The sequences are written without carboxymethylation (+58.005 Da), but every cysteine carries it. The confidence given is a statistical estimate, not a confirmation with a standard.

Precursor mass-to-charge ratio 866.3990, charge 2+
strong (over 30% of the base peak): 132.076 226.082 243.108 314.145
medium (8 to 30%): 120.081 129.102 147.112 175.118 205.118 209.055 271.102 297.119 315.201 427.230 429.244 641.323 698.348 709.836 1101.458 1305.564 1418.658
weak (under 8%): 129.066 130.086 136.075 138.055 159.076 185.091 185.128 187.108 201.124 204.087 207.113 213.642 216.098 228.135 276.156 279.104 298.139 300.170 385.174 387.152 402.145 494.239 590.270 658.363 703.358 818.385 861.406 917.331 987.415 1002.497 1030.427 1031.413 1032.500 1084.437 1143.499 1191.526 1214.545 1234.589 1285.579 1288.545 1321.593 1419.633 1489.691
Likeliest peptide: NQALNTDNYGHDLASV (99%)
Theoretical neutral mass: 1730.7860 Da; Mass error: -1.5 ppm; Intensity explained: 54%; Bonds covered: 9 of 15; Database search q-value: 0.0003; Neutral mass: 1730.783 Da; Termini: one end was not made by the enzyme; Order not shown by the fragments: N1-Q2, T6-N8, H11-L13, S15-V16
Identified fragments:
205.118,y(2) +SV
276.156,y(3) +A
641.323,y(6) +HDL
698.348,y(7) +G
861.406,y(8) +Y
1191.526,y(11) +TDN
1305.564,y(12) +N
1418.658,y(13) +L
709.836,y(13) 2+
1489.691,y(14) +A
243.108,b(2) +NQ
314.145,b(3) +A
427.230,b(4) +L
187.108,y(2)-H2O
1288.545,y(12)-NH3
226.082,b(2)-NH3
297.119,b(3)-NH3
159.076,internal AS
185.128,internal AL
216.098,internal NT
228.135,internal LN
136.075,imm(Y)

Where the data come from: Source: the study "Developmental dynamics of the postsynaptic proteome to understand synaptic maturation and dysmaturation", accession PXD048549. Organisms in this study: Callithrix jacchus and Mus musculus. Cleavage enzyme: trypsin. The spectra come from Q Exactive HF-X, and fragmentation was by HCD.